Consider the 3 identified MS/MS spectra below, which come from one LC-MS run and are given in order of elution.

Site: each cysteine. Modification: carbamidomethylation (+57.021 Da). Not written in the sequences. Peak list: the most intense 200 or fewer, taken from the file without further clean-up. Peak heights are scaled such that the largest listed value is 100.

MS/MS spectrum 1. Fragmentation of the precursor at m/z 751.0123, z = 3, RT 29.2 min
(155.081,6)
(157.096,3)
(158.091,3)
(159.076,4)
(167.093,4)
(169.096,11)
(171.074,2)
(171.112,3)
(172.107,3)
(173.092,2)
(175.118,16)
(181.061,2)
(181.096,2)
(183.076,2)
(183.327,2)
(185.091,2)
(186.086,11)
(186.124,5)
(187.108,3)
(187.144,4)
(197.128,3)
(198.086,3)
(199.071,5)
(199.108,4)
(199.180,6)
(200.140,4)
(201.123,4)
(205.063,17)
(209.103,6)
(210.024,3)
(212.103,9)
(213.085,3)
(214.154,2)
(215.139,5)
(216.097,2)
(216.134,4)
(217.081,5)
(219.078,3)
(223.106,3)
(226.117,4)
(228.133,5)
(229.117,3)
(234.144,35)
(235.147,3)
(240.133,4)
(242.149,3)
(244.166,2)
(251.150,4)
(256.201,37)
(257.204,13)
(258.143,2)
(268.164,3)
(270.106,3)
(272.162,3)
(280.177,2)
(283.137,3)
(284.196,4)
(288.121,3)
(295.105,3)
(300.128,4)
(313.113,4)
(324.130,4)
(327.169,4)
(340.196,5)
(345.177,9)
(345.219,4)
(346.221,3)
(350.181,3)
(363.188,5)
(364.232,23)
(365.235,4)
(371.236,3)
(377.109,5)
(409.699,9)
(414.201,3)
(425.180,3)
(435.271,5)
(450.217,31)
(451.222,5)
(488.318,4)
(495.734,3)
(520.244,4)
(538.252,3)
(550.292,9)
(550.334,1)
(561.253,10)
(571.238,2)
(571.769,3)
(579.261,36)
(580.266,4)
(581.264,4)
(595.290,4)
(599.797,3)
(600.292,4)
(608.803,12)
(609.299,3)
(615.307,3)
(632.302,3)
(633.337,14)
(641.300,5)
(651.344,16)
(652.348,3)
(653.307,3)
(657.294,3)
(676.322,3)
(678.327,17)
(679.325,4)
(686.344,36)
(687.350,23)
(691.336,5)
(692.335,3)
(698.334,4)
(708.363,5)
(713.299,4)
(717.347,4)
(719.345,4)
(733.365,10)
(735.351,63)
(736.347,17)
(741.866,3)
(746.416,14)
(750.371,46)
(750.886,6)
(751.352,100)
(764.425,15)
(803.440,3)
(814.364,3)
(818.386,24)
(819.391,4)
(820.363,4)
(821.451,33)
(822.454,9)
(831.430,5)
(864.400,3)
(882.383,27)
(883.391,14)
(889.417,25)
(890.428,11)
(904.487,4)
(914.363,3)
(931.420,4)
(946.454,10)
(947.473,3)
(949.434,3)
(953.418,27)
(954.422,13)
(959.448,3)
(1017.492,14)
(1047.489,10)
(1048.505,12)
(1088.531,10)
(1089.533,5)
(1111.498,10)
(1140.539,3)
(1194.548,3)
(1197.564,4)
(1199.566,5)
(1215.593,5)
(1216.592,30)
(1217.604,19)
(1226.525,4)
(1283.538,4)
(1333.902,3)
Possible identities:
1. ILHADTLGM(ox)GDGTAM(ox)GVESESK	confident, 99%
Matched intensity: 47% | Precursor neutral mass: 2250.015 Da
Peak assignments:
234.144	y2
363.188	y3
450.217	y4
579.261	y5
678.327	y6
735.351	y7
882.383	y8
953.418	y9
1111.498	y11
1226.525	y12
1283.538	y13
364.232	b3
435.271	b4
550.292	b5
651.344	b6
764.425	b7
821.451	b8
1140.539	b11
1197.564	b12
216.134	y2-H2O
345.177	y3-H2O
173.092	y3-H2O²⁺
561.253	y5-H2O
717.347	y7-H2O
818.386	y8-CH4SO
1047.489	y11-CH4SO
633.337	b6-H2O
746.416	b7-H2O
803.440	b8-H2O
904.487	b9-CH4SO
676.322	b14-H2O²⁺
199.180	a2
157.096	int(GV)
159.076	int(GT)
171.112	int(LG)
187.144	int(TL-CO)
197.128	int(TL-H2O)
199.071	int(DT-H2O)
201.123	int(VE-CO)
205.063	int(GM(ox))
209.103	int(HA)
215.139	int(TL)
217.081	int(DT)
219.078	int(AM(ox))
229.117	int(VE)
251.150	int(LH)
270.106	int(ADT-H2O)
272.162	int(TLG)
288.121	int(ADT)
324.130	int(HAD)
377.109	int(GM(ox)GD)
425.180	int(HADT)
235.147	y2 13C
365.235	b3 13C
451.222	y4 13C
580.266	y5 13C
652.348	b6 13C
679.325	y6 13C
736.347	y7 13C
819.391	y8-CH4SO 13C
822.454	b8 13C
883.391	y8 13C
954.422	y9 13C

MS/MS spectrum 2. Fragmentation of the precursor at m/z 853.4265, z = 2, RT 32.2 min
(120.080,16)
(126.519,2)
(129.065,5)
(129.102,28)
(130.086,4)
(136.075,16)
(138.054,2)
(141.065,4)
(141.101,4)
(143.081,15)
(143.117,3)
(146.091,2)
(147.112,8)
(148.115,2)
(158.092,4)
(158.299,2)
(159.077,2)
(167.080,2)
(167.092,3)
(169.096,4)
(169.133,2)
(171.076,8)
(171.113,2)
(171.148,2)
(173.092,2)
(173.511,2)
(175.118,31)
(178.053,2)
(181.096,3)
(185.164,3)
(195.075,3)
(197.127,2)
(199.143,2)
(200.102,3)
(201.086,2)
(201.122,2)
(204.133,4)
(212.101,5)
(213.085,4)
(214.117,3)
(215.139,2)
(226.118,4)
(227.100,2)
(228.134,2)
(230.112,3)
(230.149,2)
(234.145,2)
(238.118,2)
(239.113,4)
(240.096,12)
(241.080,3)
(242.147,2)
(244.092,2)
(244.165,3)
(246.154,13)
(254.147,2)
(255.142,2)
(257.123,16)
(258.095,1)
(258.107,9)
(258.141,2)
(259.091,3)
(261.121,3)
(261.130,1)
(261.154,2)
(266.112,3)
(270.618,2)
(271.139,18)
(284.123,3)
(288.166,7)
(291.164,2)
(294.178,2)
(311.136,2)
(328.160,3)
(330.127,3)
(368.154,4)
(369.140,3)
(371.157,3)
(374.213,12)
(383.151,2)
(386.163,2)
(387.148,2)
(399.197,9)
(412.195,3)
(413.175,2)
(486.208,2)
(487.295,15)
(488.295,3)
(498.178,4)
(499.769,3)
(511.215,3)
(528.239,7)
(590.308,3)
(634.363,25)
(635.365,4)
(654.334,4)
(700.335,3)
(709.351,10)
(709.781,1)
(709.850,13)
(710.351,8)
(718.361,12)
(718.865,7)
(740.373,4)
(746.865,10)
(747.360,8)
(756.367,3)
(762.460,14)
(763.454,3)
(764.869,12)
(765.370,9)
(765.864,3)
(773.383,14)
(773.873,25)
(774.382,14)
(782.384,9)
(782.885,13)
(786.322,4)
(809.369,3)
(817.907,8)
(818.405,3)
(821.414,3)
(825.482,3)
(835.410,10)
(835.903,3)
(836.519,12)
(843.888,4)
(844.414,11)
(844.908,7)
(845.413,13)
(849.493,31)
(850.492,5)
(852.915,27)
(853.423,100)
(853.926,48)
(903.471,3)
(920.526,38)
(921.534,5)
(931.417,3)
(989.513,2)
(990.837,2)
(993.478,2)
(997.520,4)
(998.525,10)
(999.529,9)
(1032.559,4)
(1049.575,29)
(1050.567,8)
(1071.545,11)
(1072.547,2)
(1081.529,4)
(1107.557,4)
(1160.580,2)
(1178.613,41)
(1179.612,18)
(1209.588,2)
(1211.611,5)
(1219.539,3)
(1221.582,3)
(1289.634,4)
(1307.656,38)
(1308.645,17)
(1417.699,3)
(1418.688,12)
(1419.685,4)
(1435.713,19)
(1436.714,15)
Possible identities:
1. AAQQEEEASKFLQAR	confident, 99%
Matched intensity: 65% | Precursor neutral mass: 1704.838 Da
Peak assignments:
175.118	y1
246.154	y2
374.213	y3
487.295	y4
634.363	y5
762.460	y6
849.493	y7
920.526	y8
1049.575	y9
1178.613	y10
1307.656	y11
654.334	y11²⁺
1435.713	y12
718.361	y12²⁺
782.384	y13²⁺
817.907	y14²⁺
143.081	b2
271.139	b3
399.197	b4
528.239	b5
786.322	b7
158.092	y1-NH3
1289.634	y11-H2O
1417.699	y12-H2O
1418.688	y12-NH3
709.351	y12-H2O²⁺
709.850	y12-NH3²⁺
773.383	y13-H2O²⁺
773.873	y13-NH3²⁺
511.215	b5-NH3
844.414	precursor-H2O²⁺
853.423	precursor²⁺
141.065	int(AS-H2O)
159.077	int(AS)
173.092	int(EA-CO)
200.102	int(AQ)
201.086	int(EA)
230.112	int(QE-CO)
240.096	int(QE-H2O)
241.080	int(EE-H2O)
242.147	int(LQ)
257.123	int(QQ)
258.107	int(QE)
259.091	int(EE)
328.160	int(AQQ)
330.127	int(EEA)
368.154	int(QQE-H2O)
369.140	int(QEE-H2O)
386.163	int(QQE)
387.148	int(QEE)
120.080	immonium F
488.295	y4 13C
635.365	y5 13C
710.351	y12-NH3²⁺ 13C
718.865	y12²⁺ 13C
782.885	y13²⁺ 13C
818.405	y14²⁺ 13C
844.908	precursor-H2O²⁺ 13C
845.413	precursor-H2O²⁺ 13C2
850.492	y7 13C
853.926	precursor²⁺ 13C
921.534	y8 13C
1179.612	y10 13C
1419.685	y12-NH3 13C
1436.714	y12 13C

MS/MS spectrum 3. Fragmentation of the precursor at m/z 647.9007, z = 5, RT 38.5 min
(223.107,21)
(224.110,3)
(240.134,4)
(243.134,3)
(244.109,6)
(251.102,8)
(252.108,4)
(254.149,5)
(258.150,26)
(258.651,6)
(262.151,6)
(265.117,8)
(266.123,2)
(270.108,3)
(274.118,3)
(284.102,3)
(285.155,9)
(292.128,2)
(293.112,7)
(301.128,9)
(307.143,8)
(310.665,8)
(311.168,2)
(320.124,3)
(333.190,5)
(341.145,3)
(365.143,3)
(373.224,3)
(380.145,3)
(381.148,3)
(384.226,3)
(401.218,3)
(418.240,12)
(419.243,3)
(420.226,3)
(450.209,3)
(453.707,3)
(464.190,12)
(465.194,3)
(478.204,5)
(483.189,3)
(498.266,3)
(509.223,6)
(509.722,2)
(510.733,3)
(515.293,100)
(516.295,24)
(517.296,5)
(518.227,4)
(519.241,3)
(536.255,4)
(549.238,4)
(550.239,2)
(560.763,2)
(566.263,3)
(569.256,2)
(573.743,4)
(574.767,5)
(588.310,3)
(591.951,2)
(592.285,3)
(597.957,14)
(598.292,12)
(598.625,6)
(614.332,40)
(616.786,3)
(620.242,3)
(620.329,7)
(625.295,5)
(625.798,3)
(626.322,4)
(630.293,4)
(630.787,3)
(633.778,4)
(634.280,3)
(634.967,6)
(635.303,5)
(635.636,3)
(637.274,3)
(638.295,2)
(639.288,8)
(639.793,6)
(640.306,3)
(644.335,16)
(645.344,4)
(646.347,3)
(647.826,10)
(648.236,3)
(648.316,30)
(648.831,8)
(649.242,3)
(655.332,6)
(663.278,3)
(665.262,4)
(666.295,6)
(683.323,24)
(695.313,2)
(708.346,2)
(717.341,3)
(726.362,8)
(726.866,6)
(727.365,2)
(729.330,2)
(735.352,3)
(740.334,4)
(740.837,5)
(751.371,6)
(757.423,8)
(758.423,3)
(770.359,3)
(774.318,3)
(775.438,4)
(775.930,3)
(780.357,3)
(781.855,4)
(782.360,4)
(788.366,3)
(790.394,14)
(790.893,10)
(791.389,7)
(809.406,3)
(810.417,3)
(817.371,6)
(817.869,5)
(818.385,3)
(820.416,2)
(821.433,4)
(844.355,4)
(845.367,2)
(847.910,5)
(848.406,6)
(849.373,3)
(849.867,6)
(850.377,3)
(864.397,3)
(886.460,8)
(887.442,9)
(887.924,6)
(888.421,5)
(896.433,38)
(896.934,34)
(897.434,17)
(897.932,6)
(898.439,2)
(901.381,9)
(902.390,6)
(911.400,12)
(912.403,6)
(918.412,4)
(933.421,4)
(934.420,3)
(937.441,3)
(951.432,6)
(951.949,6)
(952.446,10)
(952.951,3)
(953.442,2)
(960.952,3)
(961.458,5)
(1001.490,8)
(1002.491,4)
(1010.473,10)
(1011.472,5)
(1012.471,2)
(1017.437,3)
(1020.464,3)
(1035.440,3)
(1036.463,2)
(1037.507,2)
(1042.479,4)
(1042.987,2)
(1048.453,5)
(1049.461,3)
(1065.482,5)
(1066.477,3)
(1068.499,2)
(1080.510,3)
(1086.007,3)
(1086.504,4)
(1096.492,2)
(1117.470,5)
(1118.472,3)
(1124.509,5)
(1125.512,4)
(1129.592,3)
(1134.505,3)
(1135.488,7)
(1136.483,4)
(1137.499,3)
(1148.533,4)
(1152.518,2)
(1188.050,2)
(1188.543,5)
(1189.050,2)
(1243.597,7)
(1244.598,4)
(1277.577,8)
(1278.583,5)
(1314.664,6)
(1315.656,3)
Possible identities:
1. SNYYHPVGFSYEPDGAHANKDELEPGVSR	confident, 99%
Matched intensity: 57% | Precursor neutral mass: 3234.467 Da
Peak assignments:
262.151	y2
418.240	y4
515.293	y5
258.150	y5²⁺
644.335	y6
757.423	y7
886.460	y8
1001.490	y9
1129.592	y10
1314.664	y12
726.362	y13²⁺
790.394	y15²⁺
847.910	y16²⁺
896.433	y17²⁺
597.957	y17³⁺
960.952	y18²⁺
1042.479	y19²⁺
1086.007	y20²⁺
1188.050	y22²⁺
365.143	b3
665.262	b5
918.412	b8
1065.482	b9
1152.518	b10
401.218	y4-NH3
498.266	y5-NH3
626.322	y6-H2O
887.924	y17-NH3²⁺
951.949	y18-H2O²⁺
952.446	y18-NH3²⁺
1277.577	y24-NH3²⁺
844.355	b7-NH3
901.381	b8-NH3
1048.453	b9-NH3
1134.505	b10-H2O
1135.488	b10-NH3
637.274	a5
1124.509	a10
223.107	int(SY-CO)
243.134	int(EL)
251.102	int(SY)
254.149	int(PVG)
265.117	int(YE-CO)
266.123	int(GAH)
270.108	int(PDG)
274.118	int(GFS-H2O)
292.128	int(GFS)
293.112	int(YE)
301.128	int(YH)
341.145	int(PDGA)
380.145	int(SYE)
464.190	int(YYH)
478.204	int(PDGAH)
549.238	int(PDGAHA)
224.110	int(SY-CO) 13C
258.651	y5²⁺ 13C
419.243	y4 13C
465.194	int(YYH) 13C
516.295	y5 13C
517.296	y5 13C2
550.239	int(PDGAHA) 13C
598.292	y17³⁺ 13C
598.625	y17³⁺ 13C2
645.344	y6 13C
646.347	y6 13C2
726.866	y13²⁺ 13C
727.365	y13²⁺ 13C2
758.423	y7 13C
790.893	y15²⁺ 13C
791.389	y15²⁺ 13C2
848.406	y16²⁺ 13C
888.421	y17-NH3²⁺ 13C
896.934	y17²⁺ 13C
897.434	y17²⁺ 13C2
897.932	y17²⁺ 13C3
902.390	b8-NH3 13C
952.951	y18-NH3²⁺ 13C
961.458	y18²⁺ 13C
1002.491	y9 13C
1042.987	y19²⁺ 13C
1049.461	b9-NH3 13C
1066.477	b9 13C
1086.504	y20²⁺ 13C
1125.512	a10 13C
1136.483	b10-NH3 13C
1188.543	y22²⁺ 13C
1189.050	y22²⁺ 13C2
1315.656	y12 13C

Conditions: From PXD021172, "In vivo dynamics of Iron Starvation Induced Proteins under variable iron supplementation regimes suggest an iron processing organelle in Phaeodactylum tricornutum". Organism(s): Phaeodactylum tricornutum. Experimental condition: material: cells. Proteolysis was carried out with trypsin. Data acquired on Q Exactive Plus.